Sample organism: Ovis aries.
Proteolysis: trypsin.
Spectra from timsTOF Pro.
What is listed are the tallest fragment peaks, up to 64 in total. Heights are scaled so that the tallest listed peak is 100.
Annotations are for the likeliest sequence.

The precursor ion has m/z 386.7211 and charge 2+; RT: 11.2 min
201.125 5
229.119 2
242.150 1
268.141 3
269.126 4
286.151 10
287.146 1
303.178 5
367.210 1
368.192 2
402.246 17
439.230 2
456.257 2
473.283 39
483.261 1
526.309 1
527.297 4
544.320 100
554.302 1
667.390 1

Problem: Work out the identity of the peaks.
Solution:
303.178: y2
402.246: y3
473.283: y4
544.320: y5
229.119: b2
286.151: y2-NH3
456.257: y4-NH3
527.297: y5-NH3
201.125: a2
242.150: int. AAV

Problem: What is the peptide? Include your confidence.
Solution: DLAAVQR, probable